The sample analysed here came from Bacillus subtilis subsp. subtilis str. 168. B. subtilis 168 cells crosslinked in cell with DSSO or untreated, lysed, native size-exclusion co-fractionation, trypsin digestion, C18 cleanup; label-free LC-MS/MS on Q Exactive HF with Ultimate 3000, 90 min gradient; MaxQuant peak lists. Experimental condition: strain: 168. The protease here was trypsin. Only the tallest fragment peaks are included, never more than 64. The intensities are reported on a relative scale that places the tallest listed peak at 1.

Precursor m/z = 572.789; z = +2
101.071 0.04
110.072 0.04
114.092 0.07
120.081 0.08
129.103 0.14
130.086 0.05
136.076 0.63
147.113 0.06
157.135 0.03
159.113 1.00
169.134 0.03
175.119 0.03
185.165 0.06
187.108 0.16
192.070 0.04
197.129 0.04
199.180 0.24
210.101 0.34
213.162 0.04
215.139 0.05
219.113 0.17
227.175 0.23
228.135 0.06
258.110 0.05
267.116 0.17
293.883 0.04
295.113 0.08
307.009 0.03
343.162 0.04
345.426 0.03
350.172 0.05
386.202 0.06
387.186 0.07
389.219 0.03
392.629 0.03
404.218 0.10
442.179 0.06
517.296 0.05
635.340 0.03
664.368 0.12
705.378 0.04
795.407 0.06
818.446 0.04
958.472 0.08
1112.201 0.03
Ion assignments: imm. Q 101.071, imm. F 120.081, y1-H2O 129.103, y1-NH3 130.086, imm. Y 136.076, y1 147.113, a2 159.113, b2 187.108, internal QE 258.110, internal YM-CO 267.116, internal YM 295.113, b3 350.172, y3-H2O 386.202, y3-NH3 387.186, internal FIQ 389.219, y3 404.218, internal YMF 442.179, y4 517.296, y5 664.368, y6 795.407, y7 958.472
What it could be:
  SVYMFIQEK: confident
Molecular formula: C53H81N11O15S; Calculated monoisotopic mass: 1143.5634 Da; Intensity explained: 64%; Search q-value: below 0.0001; Source protein: Uncharacterized HTH-type transcriptional regulator YtzE (ytzE, O32067); Location: 14-22; Protein's organism: Bacillus subtilis; Observed mass: 1143.563 Da; Order not fixed by the main ion series: S1-V2, Q7-E8